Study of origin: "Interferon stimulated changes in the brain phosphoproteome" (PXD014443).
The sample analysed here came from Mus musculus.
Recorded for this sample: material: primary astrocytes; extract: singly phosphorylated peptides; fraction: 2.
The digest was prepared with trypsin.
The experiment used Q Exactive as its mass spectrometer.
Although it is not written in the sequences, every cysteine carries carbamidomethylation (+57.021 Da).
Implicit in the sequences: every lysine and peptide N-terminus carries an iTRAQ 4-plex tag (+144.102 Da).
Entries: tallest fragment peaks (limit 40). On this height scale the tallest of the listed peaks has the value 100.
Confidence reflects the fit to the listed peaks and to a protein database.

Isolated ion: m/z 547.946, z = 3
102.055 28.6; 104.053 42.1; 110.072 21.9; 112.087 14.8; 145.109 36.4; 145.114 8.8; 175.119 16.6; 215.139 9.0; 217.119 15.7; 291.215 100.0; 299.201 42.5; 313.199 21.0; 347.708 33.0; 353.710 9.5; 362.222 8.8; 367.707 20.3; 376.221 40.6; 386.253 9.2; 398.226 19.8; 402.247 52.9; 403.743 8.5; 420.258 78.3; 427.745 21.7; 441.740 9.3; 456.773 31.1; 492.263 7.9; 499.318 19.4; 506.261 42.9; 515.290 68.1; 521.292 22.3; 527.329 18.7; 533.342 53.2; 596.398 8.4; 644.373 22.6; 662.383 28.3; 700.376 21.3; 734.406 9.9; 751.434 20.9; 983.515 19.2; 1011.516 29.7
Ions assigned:
m/z 291.215: y1+
m/z 420.258: y2+
m/z 533.342: y3+
m/z 662.383: y4+
m/z 313.199: b4++
m/z 402.247: y2-H2O+
m/z 644.373: y4-H2O+
m/z 398.226: b2-NH3+
m/z 347.708: b5-H3PO4++
m/z 751.434: b6-H3PO4+
m/z 376.221: b6-H3PO4++
m/z 441.740: b7-H3PO4++
m/z 1011.516: b8-H3PO4+
m/z 506.261: b8-H3PO4++
m/z 515.290: precursor-H3PO4+++
m/z 102.055: immonium E
m/z 104.053: immonium M
m/z 112.087: immonium R-NH3
m/z 145.109: intact tag
Suggested sequence: NRPLS[+79.9663]GMELEK (confident)
PTMs: phosphorylation on S5
Molecular formula: C61[13C]6H117N18[15N]2O23PS
Calculated mass: 1640.8201 Da
Share of listed intensity explained: 68%
Backbone bonds with an ion: 5 of 10
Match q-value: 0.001
Source protein: Protein prune homolog 2 (Prune2, Q52KR3)
Organism: Mus musculus
Order not fixed by the main ion series: N1-L4, S5-M7